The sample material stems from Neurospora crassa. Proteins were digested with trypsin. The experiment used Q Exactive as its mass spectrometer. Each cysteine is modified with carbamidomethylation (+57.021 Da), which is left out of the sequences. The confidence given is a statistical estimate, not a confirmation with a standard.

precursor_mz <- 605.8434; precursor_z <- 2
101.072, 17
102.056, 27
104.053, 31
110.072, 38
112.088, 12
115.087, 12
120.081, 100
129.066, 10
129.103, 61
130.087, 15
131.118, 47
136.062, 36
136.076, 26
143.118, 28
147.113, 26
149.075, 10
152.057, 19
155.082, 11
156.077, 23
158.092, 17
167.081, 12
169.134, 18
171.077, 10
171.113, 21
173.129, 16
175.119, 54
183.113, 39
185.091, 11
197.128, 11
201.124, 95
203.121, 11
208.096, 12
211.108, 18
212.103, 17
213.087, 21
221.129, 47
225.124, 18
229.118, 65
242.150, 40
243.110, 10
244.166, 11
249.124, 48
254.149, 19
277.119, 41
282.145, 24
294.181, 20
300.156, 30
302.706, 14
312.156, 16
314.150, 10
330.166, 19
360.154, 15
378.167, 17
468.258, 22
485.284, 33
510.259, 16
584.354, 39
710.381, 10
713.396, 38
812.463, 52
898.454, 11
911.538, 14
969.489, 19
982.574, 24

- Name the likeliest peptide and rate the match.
  EVAVVEVPNVR
Posterior probability: 99%
Also possible: none in contention

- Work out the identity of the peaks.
  175.119: y(1), 485.284: y(4), 584.354: y(5), 713.396: y(6), 812.463: y(7), 911.538: y(8), 982.574: y(9), 229.118: b(2), 300.156: b(3), 158.092: y(1)-NH3, 468.258: y(4)-NH3, 211.108: b(2)-H2O, 282.145: b(3)-H2O, 102.056: a(1), 201.124: a(2), 112.088: R-NH3 immonium

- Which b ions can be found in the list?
  b2 and b3.

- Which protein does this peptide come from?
  Cell division control protein Cdc48 (NCU00018, U9W4Q2), residues 486 to 496.

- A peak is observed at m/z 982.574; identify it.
  The ion at m/z 982.574 is y(9), corresponding to the last 9 residues (AVVEVPNVR), charge 1+.